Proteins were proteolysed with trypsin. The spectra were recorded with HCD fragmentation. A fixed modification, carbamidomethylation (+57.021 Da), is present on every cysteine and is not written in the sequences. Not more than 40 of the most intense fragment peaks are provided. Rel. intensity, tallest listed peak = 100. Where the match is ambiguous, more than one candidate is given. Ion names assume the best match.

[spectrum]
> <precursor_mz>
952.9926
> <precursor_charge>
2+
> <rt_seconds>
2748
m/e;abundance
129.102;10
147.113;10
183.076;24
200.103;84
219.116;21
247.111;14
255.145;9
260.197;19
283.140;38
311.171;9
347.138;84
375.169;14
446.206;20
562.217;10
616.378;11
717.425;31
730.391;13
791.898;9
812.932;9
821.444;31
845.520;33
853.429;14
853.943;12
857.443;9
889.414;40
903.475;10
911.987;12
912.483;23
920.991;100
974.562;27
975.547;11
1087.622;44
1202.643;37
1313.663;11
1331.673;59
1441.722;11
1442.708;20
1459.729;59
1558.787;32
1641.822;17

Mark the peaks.
y1 at 147.113 | y2 at 260.197 | y5 at 616.378 | y6 at 717.425 | y7 at 845.520 | y8 at 974.562 | y12++ at 730.391 | b2 at 200.103 | b3 at 347.138 | b4 at 446.206 | y1-H2O at 129.102 | b2-NH3 at 183.076 | b3-CH4SO at 283.140 | prec-CH4SO++ at 920.991 | internal-QM(ox)V at 375.169

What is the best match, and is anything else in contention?
AQM(ox)VQEDLEKTRAELK (0.99)

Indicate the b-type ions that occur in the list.
b2, b3 and b4.

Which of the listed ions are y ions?
y1, y2, y5, y6, y7, y8 and y12.

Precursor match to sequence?
Theoretical m/z 952.9909; mass error +1.7 ppm.